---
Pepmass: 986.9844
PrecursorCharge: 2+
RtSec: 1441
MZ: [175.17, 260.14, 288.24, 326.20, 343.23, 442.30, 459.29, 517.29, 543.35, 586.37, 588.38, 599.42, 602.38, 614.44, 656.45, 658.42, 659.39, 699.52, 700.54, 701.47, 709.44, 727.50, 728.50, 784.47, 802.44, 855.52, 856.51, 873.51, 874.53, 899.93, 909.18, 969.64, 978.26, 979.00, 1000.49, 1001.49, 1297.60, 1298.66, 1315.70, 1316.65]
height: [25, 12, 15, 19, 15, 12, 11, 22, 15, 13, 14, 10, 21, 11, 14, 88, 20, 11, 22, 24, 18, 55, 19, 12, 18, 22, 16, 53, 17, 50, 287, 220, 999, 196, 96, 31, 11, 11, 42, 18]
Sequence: RGESLDNLDSQRPGSWR (strong)
Modifications: none | Molecular formula: C81H129N29O29 | Matched intensity: 63% | Cleavages seen: 6 of 16 | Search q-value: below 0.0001 | Source protein: LIM domain only 7 (Lmo7, A0AAQ4VMW3) | Protein positions: 1544-1560 | Organism: Mus musculus | Neutral mass: 1971.954 Da | Order not fixed by the main ion series: G2-L5, N7-D9, S10-R12, P13-W16
Fragment assignments:
175.17	y1
326.20	b3-NH3
543.35	b5
602.38	y5
658.42	b6 or y11^2
909.18	y16^2
978.26	prec-H2O^2
1000.49	b9
1001.49	b9 iso1
1315.70	y11
1316.65	y11 iso1

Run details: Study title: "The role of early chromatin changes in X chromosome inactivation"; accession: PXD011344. The sample was taken from Mus musculus. Experimental condition: strain: TX1072 female embryonic stem cell line or derived clone; material: embryonic stem cell nuclear extract; extract: anti-FLAG immunoprecipitation, on-bead digest. The peptides result from digestion with trypsin. Peptides were fragmented with HCD and the spectra were recorded on Orbitrap Fusion. Fragment tolerance: 0.5 m/z.